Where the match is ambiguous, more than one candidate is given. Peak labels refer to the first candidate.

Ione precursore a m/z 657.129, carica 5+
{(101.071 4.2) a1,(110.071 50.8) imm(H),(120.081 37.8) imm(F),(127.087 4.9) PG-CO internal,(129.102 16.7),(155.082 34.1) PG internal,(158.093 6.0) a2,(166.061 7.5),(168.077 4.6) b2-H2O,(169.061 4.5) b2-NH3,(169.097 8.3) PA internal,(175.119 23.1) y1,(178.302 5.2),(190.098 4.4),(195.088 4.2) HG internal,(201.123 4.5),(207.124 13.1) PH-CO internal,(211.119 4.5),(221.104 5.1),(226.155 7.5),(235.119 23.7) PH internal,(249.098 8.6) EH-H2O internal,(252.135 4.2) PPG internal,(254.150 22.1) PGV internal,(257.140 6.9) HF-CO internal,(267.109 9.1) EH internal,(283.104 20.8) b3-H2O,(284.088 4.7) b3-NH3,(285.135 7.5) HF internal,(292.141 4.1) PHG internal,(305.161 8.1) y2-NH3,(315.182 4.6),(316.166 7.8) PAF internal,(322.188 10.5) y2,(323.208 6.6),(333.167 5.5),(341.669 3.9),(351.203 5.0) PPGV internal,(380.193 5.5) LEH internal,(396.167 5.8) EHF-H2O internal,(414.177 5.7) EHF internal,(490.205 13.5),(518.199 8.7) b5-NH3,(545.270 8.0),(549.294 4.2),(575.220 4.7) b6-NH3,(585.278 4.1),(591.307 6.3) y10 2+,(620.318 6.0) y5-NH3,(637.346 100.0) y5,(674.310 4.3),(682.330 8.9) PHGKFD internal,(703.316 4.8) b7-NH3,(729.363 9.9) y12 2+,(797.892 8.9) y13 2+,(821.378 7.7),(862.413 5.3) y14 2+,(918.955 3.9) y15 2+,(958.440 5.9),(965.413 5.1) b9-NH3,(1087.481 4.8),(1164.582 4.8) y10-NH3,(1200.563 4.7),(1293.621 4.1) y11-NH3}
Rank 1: QGDPHGKFDLPPGVLEHFETATRDPAFFR [0.90]
PTMs: none
Backbone bonds with an ion: 8 of 28
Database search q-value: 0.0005
Neutral mass: 3280.609 Da
Stretches of unproven order: Q1-V14, F18-E19, T20-D24, P25-F27

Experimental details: Species: Scylla paramamosain. Proteins were proteolysed with trypsin. MS instrument: Orbitrap Fusion Lumos | fragmentation: HCD.